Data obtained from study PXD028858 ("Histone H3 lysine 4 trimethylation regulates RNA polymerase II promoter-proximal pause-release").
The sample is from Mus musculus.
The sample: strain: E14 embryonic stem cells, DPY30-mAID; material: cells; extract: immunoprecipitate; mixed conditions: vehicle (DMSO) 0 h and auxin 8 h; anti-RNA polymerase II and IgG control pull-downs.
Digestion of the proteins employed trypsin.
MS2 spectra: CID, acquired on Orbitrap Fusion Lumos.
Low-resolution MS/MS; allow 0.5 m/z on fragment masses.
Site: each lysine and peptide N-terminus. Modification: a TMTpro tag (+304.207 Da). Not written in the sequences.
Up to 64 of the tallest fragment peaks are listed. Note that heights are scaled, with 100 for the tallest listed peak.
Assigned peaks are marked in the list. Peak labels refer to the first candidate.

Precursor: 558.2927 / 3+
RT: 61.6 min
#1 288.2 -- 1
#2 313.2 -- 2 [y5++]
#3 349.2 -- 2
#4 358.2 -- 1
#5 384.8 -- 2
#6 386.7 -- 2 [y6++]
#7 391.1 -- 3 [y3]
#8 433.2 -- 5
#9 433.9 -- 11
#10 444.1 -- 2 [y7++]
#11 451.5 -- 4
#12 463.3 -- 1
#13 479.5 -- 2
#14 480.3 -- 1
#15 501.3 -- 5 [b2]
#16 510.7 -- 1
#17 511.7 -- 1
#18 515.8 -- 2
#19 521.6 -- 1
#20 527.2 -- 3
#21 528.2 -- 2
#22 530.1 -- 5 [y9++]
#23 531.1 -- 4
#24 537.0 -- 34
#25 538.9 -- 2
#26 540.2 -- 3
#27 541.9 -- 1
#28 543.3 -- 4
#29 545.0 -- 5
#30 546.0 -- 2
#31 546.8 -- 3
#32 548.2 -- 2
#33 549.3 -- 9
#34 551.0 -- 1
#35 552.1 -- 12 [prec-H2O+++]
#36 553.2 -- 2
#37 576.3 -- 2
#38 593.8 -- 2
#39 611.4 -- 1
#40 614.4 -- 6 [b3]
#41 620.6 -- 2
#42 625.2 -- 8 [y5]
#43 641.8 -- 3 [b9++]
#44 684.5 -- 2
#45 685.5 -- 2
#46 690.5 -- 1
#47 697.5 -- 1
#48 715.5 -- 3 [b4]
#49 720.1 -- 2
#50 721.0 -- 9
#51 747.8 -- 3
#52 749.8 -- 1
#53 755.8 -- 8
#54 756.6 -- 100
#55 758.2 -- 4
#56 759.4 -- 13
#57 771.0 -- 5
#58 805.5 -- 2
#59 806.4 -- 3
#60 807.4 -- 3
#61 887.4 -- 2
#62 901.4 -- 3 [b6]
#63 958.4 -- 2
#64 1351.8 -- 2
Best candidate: PVLTADM(ox)PHSER
Conf.: almost certain
Chemical formula: C65[13C]7H118N18[15N]2O23S
Mass error: -0.7 ppm
Intensity explained: 16%
Bonds covered: 7 of 11
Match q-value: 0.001
Source protein: A-kinase anchor protein 12 (Akap12, Q9WTQ5)
Order taken from the database: P1-V2, P8-H9, S10-R12